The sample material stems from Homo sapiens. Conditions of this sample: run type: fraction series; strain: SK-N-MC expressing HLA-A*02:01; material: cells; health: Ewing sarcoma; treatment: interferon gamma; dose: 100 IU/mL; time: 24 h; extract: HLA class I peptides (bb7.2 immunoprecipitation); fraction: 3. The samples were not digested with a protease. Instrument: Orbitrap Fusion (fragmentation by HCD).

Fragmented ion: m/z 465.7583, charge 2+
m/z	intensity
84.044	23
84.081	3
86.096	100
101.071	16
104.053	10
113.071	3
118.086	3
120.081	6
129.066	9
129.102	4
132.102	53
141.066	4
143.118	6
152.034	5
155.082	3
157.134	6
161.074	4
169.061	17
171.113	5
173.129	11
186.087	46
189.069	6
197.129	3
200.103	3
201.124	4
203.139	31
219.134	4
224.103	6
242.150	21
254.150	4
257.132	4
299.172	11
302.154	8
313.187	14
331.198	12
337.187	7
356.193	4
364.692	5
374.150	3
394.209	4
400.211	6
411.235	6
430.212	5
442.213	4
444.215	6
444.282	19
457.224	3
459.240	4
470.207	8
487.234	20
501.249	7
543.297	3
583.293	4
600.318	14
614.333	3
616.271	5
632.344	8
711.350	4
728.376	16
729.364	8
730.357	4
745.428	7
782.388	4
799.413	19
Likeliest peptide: GQIGMIQAL, probability 99%
Modified residues: none; Precursor mass error: +1.7 ppm; Neutral mass: 929.502 Da
Fragment matches: 132.102 = y1; 203.139 = y2; 331.198 = y3; 444.282 = y4; 632.344 = y6; 745.428 = y7; 186.087 = b2; 299.172 = b3; 356.193 = b4; 487.234 = b5; 600.318 = b6; 728.376 = b7; 799.413 = b8; 313.187 = y3-18; 169.061 = b2-17; 470.207 = b5-17; 583.293 = b6-17; 711.350 = b7-17; 782.388 = b8-17; 459.240 = a5; 143.118 = int(IG-28); 161.074 = int(GM-28); 171.113 = int(IG); 189.069 = int(GM); 200.103 = int(QA); 242.150 = int(QI); 302.154 = int(IGM); 430.212 = int(QIGM); 84.044 = Imm-Q-17; 86.096 = Imm-L/I; 101.071 = Imm-Q; 104.053 = Imm-M